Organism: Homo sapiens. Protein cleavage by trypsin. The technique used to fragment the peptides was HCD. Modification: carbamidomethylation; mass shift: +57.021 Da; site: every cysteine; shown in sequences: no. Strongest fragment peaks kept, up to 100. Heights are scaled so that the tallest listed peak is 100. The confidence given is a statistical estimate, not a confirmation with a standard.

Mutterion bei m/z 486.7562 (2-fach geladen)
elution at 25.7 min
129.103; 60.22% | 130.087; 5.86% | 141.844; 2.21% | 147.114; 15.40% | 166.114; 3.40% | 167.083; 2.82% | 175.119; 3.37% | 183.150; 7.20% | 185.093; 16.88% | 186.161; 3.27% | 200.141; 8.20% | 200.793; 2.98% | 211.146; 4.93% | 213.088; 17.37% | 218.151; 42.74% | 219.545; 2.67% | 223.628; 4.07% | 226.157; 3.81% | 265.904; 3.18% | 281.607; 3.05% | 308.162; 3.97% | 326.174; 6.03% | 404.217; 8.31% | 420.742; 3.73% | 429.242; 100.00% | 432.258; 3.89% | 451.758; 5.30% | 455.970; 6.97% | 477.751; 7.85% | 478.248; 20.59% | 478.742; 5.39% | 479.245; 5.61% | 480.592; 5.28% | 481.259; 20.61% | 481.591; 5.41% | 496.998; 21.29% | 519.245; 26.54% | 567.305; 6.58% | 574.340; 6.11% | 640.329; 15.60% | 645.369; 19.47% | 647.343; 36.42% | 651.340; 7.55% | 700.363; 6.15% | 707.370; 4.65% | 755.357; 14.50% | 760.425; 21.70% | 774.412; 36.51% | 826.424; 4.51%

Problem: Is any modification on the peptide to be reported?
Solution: No modification to report.

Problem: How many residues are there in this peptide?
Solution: It contains 9 residues.

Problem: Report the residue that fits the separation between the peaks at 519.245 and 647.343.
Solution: The residue matching the gap of 128.098 is lysine (K), residue mass 128.095.

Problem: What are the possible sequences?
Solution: DPLKDGEAK - 99%

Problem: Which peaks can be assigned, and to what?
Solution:
m/z 147.114: y1
m/z 218.151: y2
m/z 404.217: y4
m/z 519.245: y5
m/z 647.343: y6
m/z 760.425: y7
m/z 429.242: y8²⁺
m/z 213.088: b2
m/z 326.174: b3
m/z 755.357: b7
m/z 129.103: y1-H2O
m/z 130.087: y1-NH3
m/z 200.141: y2-H2O
m/z 308.162: b3-H2O
m/z 185.093: a2
m/z 477.751: prec-H2O²⁺
m/z 478.248: prec-NH3²⁺
m/z 183.150: int PL-CO
m/z 211.146: int PL

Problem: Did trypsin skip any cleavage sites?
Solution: 1 skipped, after K4.

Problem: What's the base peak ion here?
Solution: m/z 429.242 is due to y8²⁺, that is, the last 8 residues (PLKDGEAK), charge 2+.